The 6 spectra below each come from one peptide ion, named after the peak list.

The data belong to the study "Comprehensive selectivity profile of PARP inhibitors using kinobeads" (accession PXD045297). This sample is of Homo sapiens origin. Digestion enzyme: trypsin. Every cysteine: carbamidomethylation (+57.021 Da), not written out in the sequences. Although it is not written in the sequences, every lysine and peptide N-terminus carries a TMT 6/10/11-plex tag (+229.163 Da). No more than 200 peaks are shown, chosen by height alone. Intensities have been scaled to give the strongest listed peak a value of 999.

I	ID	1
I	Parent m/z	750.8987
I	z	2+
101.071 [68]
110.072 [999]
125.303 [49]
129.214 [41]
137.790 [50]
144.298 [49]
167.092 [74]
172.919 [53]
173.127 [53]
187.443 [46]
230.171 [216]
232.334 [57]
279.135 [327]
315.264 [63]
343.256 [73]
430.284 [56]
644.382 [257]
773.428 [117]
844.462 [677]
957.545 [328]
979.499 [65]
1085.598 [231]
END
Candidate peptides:
#1 ISVDEALQHPY [confident]
Theoretical neutral mass: 1499.7823 Da
Precursor error: +0.4 ppm
Marked peaks: 101.071 = Q immonium, 110.072 = H immonium, 230.171 = intact tag, 279.135 = y2, 315.264 = a1, 343.256 = b1, 430.284 = b2, 644.382 = b4, 773.428 = b5, 844.462 = b6, 957.545 = b7, 1085.598 = b8

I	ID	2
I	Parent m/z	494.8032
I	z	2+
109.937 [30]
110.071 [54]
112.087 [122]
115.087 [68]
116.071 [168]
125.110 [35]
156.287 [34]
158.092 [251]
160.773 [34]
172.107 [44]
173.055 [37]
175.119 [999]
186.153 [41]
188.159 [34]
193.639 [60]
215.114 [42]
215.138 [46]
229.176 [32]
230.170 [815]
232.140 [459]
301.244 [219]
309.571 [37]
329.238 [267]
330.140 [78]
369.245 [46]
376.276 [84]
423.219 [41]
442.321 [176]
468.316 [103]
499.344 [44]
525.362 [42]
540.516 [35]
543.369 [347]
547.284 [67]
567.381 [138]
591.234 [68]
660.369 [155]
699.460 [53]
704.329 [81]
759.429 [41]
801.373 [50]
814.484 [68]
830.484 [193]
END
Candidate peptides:
#1 VLTVGDR [probable]
Theoretical neutral mass: 987.5916 Da
Precursor error: +0.3 ppm
Marked peaks: 112.087 = R-NH3 immonium, 158.092 = y1-NH3, 173.055 = int GD, 175.119 = y1, 215.138 = int LT, 230.170 = intact tag, 301.244 = a1, 329.238 = b1, 330.140 = y3-NH3, 442.321 = b2, 525.362 = b3-H2O, 543.369 = b3, 547.284 = y5, 660.369 = y6, 699.460 = b5, 814.484 = b6

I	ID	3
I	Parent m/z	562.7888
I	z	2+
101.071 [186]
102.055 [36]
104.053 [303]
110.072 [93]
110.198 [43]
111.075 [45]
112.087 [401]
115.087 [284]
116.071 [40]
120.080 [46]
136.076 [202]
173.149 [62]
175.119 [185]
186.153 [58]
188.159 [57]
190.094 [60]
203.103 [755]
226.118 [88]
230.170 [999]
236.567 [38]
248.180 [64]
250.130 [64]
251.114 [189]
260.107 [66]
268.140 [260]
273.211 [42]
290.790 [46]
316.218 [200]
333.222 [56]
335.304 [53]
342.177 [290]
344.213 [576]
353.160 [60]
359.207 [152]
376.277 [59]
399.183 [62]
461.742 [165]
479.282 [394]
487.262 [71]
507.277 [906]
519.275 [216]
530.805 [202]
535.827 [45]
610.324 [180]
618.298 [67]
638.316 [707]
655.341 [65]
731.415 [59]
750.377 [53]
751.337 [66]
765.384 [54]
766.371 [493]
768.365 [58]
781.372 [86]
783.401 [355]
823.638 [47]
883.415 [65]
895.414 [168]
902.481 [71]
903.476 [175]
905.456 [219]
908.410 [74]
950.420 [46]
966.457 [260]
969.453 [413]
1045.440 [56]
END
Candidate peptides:
#1 NYMQRPS [probable]
Theoretical neutral mass: 1123.5647 Da
Precursor error: -1.5 ppm
Marked peaks: 101.071 = Q immonium, 104.053 = M immonium, 112.087 = R-NH3 immonium, 136.076 = Y immonium, 203.103 = y2, 230.170 = intact tag, 260.107 = int MQ, 316.218 = a1, 342.177 = y3-NH3, 344.213 = b1, 359.207 = y3, 461.742 = b5²⁺, 479.282 = a2, 487.262 = y4, 507.277 = b2, 610.324 = a3, 618.298 = y5, 638.316 = b3, 766.371 = b4, 781.372 = y6, 905.456 = b5-NH3

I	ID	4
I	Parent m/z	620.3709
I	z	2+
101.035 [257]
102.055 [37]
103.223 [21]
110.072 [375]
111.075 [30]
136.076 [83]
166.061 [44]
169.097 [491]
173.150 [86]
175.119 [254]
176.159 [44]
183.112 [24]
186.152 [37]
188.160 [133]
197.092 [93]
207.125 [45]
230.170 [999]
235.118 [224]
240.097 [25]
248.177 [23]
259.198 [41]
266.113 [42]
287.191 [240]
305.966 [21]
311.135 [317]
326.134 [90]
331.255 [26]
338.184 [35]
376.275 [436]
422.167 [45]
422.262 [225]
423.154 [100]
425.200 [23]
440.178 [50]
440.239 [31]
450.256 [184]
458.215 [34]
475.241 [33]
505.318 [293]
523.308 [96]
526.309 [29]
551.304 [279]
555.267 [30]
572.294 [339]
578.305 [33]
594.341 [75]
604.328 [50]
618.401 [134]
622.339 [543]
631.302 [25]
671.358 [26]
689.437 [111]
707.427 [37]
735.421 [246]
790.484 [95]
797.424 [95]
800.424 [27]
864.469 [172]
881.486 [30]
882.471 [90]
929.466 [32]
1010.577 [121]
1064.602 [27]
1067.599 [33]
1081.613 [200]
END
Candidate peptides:
#1 GYTAIEK [confident]
Theoretical neutral mass: 1238.7276 Da
Precursor error: -0.3 ppm
Marked peaks: 102.055 = E immonium, 136.076 = Y immonium, 230.170 = intact tag, 259.198 = a1, 287.191 = b1, 376.275 = y1, 422.262 = a2, 450.256 = b2, 505.318 = y2, 523.308 = a3, 551.304 = b3, 594.341 = a4, 604.328 = b4-H2O, 618.401 = y3, 622.339 = b4, 689.437 = y4, 707.427 = a5, 735.421 = b5, 790.484 = y5, 864.469 = b6

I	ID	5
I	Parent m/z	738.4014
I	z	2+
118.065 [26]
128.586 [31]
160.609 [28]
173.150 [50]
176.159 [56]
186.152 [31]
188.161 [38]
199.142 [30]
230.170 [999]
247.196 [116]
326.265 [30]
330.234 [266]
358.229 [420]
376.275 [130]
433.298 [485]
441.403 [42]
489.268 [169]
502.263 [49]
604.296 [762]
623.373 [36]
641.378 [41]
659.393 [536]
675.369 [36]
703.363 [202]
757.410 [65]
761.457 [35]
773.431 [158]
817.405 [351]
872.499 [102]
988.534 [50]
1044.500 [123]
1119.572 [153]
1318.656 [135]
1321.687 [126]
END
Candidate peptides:
#1 QMDVNPEGK [confident]
Theoretical neutral mass: 1474.7856 Da
Precursor error: +1.8 ppm
Marked peaks: 230.170 = intact tag, 330.234 = a1, 358.229 = b1, 376.275 = y1, 433.298 = y2, 489.268 = b2, 604.296 = b3, 641.378 = y4-H2O, 659.393 = y4, 675.369 = a4, 703.363 = b4, 773.431 = y5, 817.405 = b5, 872.499 = y6

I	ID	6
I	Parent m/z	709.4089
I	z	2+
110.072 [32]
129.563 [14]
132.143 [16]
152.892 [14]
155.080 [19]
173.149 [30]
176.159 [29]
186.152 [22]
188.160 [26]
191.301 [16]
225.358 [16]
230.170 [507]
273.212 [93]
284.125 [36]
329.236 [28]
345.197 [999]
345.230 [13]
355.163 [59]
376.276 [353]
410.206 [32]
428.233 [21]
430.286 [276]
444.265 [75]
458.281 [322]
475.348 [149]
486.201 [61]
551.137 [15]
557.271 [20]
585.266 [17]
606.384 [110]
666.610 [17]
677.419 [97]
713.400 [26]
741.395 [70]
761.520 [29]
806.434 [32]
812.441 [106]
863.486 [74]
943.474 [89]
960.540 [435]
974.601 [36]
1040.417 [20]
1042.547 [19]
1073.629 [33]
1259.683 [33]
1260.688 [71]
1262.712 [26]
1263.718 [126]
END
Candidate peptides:
#1 DIPGEAMVK [confident]
Theoretical neutral mass: 1416.8052 Da
Precursor error: -1.4 ppm
Marked peaks: 155.080 = int PG, 230.170 = intact tag, 284.125 = int PGE, 345.197 = b1, 355.163 = int PGEA, 376.276 = y1, 430.286 = a2, 458.281 = b2, 475.348 = y2, 486.201 = int PGEAM, 606.384 = y3, 677.419 = y4, 713.400 = a5, 741.395 = b5, 812.441 = b6, 863.486 = y6, 943.474 = b7, 960.540 = y7, 1042.547 = b8, 1073.629 = y8